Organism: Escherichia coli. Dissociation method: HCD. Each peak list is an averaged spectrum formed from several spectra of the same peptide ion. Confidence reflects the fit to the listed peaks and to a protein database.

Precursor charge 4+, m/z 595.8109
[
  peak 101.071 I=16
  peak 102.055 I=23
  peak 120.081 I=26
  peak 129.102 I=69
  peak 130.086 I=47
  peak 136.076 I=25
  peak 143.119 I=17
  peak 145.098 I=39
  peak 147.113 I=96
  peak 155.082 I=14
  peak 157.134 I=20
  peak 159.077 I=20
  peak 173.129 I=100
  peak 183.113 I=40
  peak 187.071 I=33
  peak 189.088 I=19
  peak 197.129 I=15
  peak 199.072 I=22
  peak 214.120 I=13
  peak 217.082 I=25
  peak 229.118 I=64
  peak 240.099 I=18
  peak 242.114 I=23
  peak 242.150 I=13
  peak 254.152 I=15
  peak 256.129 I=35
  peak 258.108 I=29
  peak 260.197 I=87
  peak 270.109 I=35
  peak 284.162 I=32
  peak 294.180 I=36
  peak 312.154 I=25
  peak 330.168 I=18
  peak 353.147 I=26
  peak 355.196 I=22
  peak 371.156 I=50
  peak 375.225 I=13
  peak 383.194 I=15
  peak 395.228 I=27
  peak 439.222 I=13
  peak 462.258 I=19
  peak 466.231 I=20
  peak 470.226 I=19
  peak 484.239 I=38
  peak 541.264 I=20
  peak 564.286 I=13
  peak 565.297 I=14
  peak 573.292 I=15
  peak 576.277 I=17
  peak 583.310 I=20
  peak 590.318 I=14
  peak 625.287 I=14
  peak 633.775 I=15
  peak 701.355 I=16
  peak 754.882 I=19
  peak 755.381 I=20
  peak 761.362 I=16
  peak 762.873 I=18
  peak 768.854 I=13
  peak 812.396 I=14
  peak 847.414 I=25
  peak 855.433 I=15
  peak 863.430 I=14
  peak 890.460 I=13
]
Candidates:
#1 LDTATVASLGEAIGVLEQQSDLK with a sodium ion in place of a proton (+21.982 Da); the site is not settled | 0.90
Source protein: Fatty acid oxidation complex subunit alpha (fadB, P21177)
Residues: 31-53
Species: Escherichia coli
Assigned peaks: y1 (147.11) | y2 (260.20) | y1-H2O (129.10) | b2 (229.12) | y1-NH3 (130.09) | b5-H2O (484.24) | b3-H2O (312.15) | y7 (847.41) | immonium E (102.06) | y14++ isotope (755.38) | b6-H2O (583.31) | y14++ (754.88) | y4 (462.26) | b3 (330.17) | immonium Q (101.07) | y6-NH3 (701.36) | y5-NH3 (573.29) | b4-H2O (383.19) | y5 (590.32) | y17++ (890.46) | y3 (375.23) | internal AIG (242.15)